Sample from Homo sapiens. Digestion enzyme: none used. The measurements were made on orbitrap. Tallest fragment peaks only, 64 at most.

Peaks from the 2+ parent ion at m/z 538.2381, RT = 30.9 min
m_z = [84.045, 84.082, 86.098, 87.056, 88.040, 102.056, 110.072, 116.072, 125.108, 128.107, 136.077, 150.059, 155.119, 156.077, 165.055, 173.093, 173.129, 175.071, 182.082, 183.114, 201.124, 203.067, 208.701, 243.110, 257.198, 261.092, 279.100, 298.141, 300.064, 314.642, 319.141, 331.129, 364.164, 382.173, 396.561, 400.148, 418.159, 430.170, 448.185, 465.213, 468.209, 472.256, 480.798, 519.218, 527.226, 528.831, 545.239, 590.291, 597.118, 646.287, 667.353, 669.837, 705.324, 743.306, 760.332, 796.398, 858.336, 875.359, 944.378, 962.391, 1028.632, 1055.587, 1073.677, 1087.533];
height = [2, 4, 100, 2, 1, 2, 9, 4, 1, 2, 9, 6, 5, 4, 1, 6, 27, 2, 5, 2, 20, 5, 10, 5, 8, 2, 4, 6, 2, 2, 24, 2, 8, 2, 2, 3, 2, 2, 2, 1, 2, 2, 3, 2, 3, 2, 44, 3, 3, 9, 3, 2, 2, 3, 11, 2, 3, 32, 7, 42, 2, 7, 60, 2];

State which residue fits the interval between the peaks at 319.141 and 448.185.
Gap of 129.044 observed, consistent with residue mass 129.043 for glutamate (E).

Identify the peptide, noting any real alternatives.
1. LSDNTPEHY | 99%

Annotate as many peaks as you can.
- 182.082: y1
- 319.141: y2
- 448.185: y3
- 545.239: y4
- 646.287: y5
- 760.332: y6
- 875.359: y7
- 962.391: y8
- 201.124: b2
- 430.170: y3-H2O
- 527.226: y4-H2O
- 314.642: y5-H2O^2
- 743.306: y6-NH3
- 858.336: y7-NH3
- 944.378: y8-H2O
- 183.114: b2-H2O
- 298.141: b3-H2O
- 173.129: a2
- 175.071: internal SD-CO
- 203.067: internal SD
- 331.129: internal DNT
- 364.164: internal PEH
- 418.159: internal SDNT
- 465.213: internal TPEH
- 84.045: immonium E-H2O
- 86.098: immonium L/I
- 87.056: immonium N
- 88.040: immonium D
- 102.056: immonium E
- 110.072: immonium H
- 136.077: immonium Y